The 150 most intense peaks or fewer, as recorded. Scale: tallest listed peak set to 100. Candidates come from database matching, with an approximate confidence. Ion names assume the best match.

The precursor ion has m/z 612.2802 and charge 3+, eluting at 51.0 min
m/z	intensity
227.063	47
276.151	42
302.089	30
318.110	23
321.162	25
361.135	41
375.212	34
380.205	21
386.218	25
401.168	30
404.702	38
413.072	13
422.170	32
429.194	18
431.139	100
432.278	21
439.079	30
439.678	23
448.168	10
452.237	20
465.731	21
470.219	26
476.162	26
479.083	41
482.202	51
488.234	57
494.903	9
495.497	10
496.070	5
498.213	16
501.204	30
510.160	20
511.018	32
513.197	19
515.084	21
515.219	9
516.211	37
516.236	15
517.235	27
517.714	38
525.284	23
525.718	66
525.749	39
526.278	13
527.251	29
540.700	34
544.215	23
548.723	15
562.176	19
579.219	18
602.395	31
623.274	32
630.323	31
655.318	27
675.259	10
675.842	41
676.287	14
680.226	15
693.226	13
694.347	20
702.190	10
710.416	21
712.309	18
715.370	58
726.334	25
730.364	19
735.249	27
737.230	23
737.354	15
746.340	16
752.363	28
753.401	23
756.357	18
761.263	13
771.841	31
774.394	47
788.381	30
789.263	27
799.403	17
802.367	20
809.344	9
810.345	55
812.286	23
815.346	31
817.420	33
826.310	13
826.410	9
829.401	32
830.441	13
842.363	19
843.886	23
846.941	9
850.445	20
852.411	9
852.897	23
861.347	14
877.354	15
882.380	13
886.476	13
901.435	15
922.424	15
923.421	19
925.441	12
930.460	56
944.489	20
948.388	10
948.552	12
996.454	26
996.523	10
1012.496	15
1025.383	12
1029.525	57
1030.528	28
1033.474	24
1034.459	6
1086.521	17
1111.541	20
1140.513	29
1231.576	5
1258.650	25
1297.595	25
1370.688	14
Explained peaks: 431.14 [b4-H2O], 715.37 [y6], 488.23 [y4], 1029.53 [y9], 930.46 [y8], 276.15 [y2], 1030.53 [y9 isotope], 470.22 [y4-H2O], 843.89 [y15-NH3 2+], 465.73 [y8 2+], 799.40 [y7-NH3], 1012.50 [y9-NH3], 693.23 [b6]
Best candidate: MMDAEDIVNTARPDEK, probability 0.90
Calculated monoisotopic mass: 1833.8237 Da
Mass error: -2.7 ppm
Measured neutral mass: 1833.819 Da
Order not shown by the fragments: M1-D6, N9-T10, A11-R12, P13-D14, E15-K16

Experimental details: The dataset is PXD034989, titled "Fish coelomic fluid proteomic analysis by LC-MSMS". Digest: trypsin. Instrument: timsTOF Pro.